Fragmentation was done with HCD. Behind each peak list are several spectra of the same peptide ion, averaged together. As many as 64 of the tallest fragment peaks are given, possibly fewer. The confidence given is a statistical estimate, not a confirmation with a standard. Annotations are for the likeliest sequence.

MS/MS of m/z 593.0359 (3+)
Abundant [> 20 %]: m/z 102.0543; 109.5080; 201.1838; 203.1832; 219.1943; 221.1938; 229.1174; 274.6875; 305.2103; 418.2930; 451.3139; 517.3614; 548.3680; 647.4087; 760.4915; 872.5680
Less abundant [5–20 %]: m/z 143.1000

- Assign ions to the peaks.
  451.31 (y1) | 548.37 (y2) | 274.69 (y2++) | 418.29 (b1) | 517.36 (b2) | 872.57 (b5) | 229.12 (int VE) | 102.05 (Imm-E) | 305.21 (cleaved tag)

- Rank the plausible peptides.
  [iTRAQ8plex]-LVELIVEEPK[iTRAQ8plex]
Conf.: 99%

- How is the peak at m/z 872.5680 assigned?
  The ion at m/z 872.5680 is b5, corresponding to the first 5 residues (LVELI), charge 1+.

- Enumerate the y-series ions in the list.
  y1 and y2.